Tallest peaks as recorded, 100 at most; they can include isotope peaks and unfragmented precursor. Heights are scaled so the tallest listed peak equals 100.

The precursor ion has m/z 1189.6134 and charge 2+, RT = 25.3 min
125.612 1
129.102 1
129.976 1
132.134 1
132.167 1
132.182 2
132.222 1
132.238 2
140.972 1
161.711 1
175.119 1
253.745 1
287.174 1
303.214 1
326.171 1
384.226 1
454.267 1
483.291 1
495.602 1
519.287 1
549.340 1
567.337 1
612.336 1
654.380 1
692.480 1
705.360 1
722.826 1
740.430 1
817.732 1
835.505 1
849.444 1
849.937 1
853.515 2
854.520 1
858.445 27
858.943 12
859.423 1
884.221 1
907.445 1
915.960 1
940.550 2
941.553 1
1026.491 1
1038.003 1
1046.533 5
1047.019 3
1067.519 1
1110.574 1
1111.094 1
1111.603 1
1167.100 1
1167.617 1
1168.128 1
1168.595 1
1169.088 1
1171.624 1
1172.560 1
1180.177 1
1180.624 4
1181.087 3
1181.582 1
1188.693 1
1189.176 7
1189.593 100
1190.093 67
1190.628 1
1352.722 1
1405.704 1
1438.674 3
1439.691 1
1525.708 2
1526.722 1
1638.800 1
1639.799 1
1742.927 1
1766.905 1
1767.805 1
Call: TGKPVEKLSPWETGYWSEKR
Confidence in the match: 0.99
PTMs: none
Chemical formula: C109H164N28O32
Mass error: +2.4 ppm
Cleavages seen: 13 of 19
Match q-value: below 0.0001
Species: Akkermansia muciniphila
Precursor neutral mass: 2377.212 Da
Assignments: 1046.533 = y17^2+, 1180.624 = prec-H2O^2+, 1438.674 = y11, 1181.087 = prec-NH3^2+, 940.550 = b9, 1525.708 = y12, 853.515 = b8, 175.119 = y1, 1638.800 = y13, 612.336 = b6, 1526.722 = y12 iso1, 1110.574 = y18^2+, 740.430 = b7, 483.291 = b5, 303.214 = y2, 1181.582 = prec-NH3^2+ iso1, 454.267 = internal KPVE, 835.505 = b8-H2O, 519.287 = y4, 1026.491 = y8, 1352.722 = b12, 1766.905 = y14, 1639.799 = y13 iso1, 941.553 = b9 iso1, 654.380 = internal PVEKLS, 1038.003 = y17-NH3^2+, 326.171 = internal PVE, 854.520 = b8 iso1, 705.360 = y5, 287.174 = b3, 907.445 = y7-H2O, 384.226 = b4

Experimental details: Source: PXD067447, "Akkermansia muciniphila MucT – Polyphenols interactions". Organism(s): Akkermansia muciniphila ATCC BAA-835. Experimental condition: strain: MucT (ATCC BAA-835); material: cells; medium: basal medium; treatment: vehicle control; time: 12 h. The digestion used trypsin. Spectra from Orbitrap Exploris 480, fragmentation method HCD.